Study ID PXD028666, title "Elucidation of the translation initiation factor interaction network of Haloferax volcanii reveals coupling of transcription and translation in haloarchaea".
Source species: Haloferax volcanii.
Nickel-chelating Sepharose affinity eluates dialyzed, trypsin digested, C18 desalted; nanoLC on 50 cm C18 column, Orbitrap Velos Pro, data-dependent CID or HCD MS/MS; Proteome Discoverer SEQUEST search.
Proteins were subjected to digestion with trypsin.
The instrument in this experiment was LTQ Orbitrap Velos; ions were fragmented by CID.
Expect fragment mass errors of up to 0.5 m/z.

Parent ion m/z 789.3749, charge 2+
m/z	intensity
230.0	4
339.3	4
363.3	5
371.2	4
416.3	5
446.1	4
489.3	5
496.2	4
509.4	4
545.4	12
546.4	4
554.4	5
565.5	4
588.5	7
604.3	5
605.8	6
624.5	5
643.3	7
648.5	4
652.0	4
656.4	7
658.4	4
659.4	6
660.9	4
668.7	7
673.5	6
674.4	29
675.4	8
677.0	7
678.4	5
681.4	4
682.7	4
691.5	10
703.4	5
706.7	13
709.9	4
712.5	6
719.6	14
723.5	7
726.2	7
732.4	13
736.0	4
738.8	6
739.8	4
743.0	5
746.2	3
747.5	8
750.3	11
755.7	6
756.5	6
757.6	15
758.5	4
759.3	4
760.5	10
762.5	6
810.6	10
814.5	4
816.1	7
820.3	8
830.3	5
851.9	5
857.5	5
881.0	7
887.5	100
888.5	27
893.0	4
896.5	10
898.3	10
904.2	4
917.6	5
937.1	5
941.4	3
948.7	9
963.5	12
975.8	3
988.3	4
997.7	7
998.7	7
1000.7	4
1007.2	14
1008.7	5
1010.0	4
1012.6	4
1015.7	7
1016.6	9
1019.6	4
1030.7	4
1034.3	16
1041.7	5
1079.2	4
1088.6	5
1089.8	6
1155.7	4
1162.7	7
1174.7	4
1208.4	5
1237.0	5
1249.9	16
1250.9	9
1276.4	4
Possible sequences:
1) DNVSFQPSDVGGEVK	99%
Chemical formula: C67H104N18O26
Matched intensity: 36%
Backbone bonds with an ion: 7 of 14
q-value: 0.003
Termini: one end was not made by the enzyme
Order taken from the database: D1-V3, P7-S8, G11-K15
Fragment annotation: b4 at 416.3, y5 at 489.3, b5-H2O at 545.4, y6 at 588.5, b6-H2O at 673.5, b6-NH3 at 674.4, b6-NH3 13C at 675.4, b6 at 691.5, y7 at 703.4, a7 at 760.5, b8-H2O at 857.5, y9 at 887.5, y9 13C at 888.5, y10-H2O at 997.7, y10 at 1015.7, y11 at 1162.7, y12 at 1249.9, y12 13C at 1250.9